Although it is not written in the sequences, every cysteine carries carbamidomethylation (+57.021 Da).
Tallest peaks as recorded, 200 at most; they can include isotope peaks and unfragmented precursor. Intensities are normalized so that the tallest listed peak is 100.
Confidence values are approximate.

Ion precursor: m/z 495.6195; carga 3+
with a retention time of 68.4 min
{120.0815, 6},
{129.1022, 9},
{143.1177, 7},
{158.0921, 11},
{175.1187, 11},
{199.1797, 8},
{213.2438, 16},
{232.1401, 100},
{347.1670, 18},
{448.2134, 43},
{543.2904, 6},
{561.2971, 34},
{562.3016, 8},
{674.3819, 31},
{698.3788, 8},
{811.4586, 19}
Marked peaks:
158.0921: a3
175.1187: y1
232.1401: y2
347.1670: y3
448.2134: y4
543.2904: y5-18
561.2971: y5
562.3016: y5 M+1
674.3819: y6
698.3788: b8
811.4586: b9
Rank 1: GAGLGKDVLLLTDGR
Conf.: 99%
Lower-ranked matches: none found
PTMs: none
Formula: C64H113N19O21
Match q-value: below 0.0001

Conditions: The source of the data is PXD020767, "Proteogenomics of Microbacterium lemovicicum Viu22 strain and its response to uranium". The sample analysed here came from Microbacterium sp. LEw-1055. Sample conditions: strain: Viu22. Proteins were cut into peptides with trypsin. MS instrument: Q Exactive HF.